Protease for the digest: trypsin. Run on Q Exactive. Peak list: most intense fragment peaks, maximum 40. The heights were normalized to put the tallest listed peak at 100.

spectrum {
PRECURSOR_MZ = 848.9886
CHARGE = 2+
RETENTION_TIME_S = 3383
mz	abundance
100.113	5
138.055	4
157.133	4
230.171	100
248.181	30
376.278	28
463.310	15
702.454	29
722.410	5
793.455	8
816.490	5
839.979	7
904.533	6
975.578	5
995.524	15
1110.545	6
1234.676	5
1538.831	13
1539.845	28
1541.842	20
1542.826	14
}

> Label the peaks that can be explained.
y_1 = 376.278; y_2 = 463.310; y_4 = 722.410; y_5 = 793.455; y_7 = 995.524; y_8 = 1110.545; b_2 = 702.454; b_4 = 904.533; b_5 = 975.578; b_7 = 1234.676; precursor-H2O²⁺ = 839.979; intact tag = 230.171

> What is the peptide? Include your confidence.
(tmt)-K(tmt)DMAAC(cam)VSK(tmt) (99%)

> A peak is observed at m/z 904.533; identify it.
m/z: 904.533 | Ion: b_4 | Description: the first 4 residues (KDMA), charge 1+

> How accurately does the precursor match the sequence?
Using the theoretical m/z of 848.9883, one obtains an error of +0.4 ppm.